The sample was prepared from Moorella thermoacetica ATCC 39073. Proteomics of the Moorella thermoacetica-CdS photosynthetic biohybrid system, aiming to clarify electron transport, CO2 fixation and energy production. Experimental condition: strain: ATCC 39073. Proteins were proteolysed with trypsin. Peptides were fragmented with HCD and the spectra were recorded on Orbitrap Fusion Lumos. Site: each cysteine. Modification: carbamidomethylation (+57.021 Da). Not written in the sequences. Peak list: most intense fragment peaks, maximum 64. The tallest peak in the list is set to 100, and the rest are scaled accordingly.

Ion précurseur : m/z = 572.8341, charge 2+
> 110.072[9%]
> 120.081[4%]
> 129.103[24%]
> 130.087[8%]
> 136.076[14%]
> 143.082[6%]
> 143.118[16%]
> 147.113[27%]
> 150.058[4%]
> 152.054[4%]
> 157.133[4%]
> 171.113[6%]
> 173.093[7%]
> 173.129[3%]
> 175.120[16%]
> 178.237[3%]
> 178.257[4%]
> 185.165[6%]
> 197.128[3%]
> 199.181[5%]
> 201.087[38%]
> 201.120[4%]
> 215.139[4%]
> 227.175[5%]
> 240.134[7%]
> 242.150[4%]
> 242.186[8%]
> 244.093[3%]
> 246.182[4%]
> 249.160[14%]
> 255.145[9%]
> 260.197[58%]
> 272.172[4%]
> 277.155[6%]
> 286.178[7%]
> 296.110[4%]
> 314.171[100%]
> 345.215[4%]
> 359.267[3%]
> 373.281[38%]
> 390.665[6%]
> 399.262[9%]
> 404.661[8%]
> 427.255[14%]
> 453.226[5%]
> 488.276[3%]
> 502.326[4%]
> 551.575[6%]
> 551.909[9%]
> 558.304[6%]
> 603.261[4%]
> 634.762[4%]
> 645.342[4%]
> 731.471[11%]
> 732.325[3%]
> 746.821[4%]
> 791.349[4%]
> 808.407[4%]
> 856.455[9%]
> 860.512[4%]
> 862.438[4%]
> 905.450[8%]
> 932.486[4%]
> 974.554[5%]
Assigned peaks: 147.113 y1; 246.182 y2; 359.267 y3; 731.471 y7; 860.512 y8; 974.554 y9; 171.113 b2; 129.103 y1-H2O; 130.087 y1-NH3; 143.118 a2
Likeliest peptide: GLNEGTTIIVK
Assignment confidence: good
Precursor mass error: +3.2 ppm
Observed mass: 1143.654 Da
Residues the ladder does not order: G1-L2, G5-I8